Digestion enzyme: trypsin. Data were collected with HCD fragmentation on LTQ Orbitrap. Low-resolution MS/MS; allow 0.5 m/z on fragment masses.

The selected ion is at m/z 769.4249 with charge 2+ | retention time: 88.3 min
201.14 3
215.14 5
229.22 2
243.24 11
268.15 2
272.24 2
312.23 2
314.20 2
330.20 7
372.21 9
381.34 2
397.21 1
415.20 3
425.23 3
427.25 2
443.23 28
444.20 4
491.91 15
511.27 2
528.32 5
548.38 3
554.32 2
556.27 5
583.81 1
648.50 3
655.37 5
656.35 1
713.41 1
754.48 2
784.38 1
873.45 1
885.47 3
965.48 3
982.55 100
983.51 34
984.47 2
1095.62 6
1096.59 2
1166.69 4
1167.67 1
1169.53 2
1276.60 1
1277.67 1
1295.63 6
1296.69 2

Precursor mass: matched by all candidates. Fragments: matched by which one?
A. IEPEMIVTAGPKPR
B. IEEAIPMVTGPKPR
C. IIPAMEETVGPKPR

Best fit: B

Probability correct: 99%
Annotation: 272.24 [y2]; 554.32 [y5]; 655.37 [y6]; 754.48 [y7]; 885.47 [y8]; 982.55 [y9]; 491.91 [y9^2]; 1095.62 [y10]; 548.38 [y10^2]; 1166.69 [y11]; 1295.63 [y12]; 648.50 [y12^2]; 243.24 [b2]; 372.21 [b3]; 443.23 [b4]; 556.27 [b5]; 784.38 [b7]; 984.47 [b9]; 965.48 [y9-NH3]; 1277.67 [y12-H2O]; 425.23 [b4-H2O]; 215.14 [a2]; 415.20 [a4]; 528.32 [a5]; 444.20 [b4 M+1]; 656.35 [y6 M+1]; 983.51 [y9 M+1]; 1096.59 [y10 M+1]; 1167.67 [y11 M+1]; 1296.69 [y12 M+1]